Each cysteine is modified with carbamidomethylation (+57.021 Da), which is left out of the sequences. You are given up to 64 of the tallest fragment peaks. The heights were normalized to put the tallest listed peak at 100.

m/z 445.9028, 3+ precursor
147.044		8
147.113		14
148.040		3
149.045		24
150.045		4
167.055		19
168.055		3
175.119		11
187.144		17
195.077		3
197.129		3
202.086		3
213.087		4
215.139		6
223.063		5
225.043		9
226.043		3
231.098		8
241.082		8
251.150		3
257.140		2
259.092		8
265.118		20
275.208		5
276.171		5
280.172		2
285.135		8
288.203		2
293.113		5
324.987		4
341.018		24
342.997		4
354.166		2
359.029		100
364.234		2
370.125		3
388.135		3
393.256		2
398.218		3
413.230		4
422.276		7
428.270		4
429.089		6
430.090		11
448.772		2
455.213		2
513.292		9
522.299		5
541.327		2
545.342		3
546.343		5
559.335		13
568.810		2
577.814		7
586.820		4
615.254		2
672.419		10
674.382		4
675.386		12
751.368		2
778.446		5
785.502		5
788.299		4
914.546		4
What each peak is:
147.113	y1
275.208	y2
422.276	y3
559.335	y4
280.172	y4^2
672.419	y5
785.502	y6
393.256	y6^2
914.546	y7
522.299	y8^2
586.820	y9^2
293.113	b2
541.327	y4-18
448.772	y7-18^2
513.292	y8-18^2
577.814	y9-18^2
265.118	a2
364.234	internal IIH
370.125	internal EEE-18
388.135	internal EEE
398.218	internal IHF
413.230	internal HFK
Interpretation: YEEEIIHFKK
How sure: almost certain, 99%
Precursor error: -0.4 ppm
Intensity explained: 27%
Backbone bonds with an ion: 9 of 9
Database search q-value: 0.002
Protein: DNA repair protein RAD50 (RAD50, Q92878)

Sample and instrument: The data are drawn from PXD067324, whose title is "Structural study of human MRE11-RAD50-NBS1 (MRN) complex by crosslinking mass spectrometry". Taxonomy: Homo sapiens. The sample: material: purified recombinant MRN complex with ATM and DNA; strain: Expi293F (expression host); treatment: BS3 crosslinking with 80 bp dsDNA, ATP and ATM; extract: in-gel trypsin digest. The sample was digested using trypsin. Note that the instrument was Orbitrap Exploris 480. Fragment m/z values are singly charged equivalents where a charge could be assigned, and as recorded otherwise.